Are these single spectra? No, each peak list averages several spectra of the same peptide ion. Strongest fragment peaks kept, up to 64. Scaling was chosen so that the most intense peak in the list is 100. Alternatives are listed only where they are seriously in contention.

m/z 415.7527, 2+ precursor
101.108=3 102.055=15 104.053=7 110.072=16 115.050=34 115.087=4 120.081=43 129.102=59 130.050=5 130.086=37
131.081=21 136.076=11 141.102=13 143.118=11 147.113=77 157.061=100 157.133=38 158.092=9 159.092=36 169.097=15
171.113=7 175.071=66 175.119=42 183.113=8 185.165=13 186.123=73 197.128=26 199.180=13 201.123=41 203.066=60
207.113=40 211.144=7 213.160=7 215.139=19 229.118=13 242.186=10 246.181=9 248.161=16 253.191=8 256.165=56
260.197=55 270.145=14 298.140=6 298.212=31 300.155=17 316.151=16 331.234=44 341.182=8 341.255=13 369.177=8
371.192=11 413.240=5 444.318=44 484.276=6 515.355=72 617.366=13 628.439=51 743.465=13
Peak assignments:
147.113 → y1
260.197 → y2
331.234 → y3
444.318 → y4
515.355 → y5
628.439 → y6
743.465 → y7
203.066 → b2
316.151 → b3
129.102 → y1-H2O
130.086 → y1-NH3
242.186 → y2-H2O
298.140 → b3-H2O
369.177 → b4-H2O
175.071 → a2
256.165 → internal ALA
298.212 → internal LAL
300.155 → internal DLA
413.240 → internal DLAL
101.108 → K immonium
Proposed peptides:
* SDLALALK [high, 99%]
Modified residues: none | Monoisotopic mass: 829.4909 Da | Protein's organism: Escherichia coli

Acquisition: The sample is from Escherichia coli. The spectra were recorded with HCD fragmentation.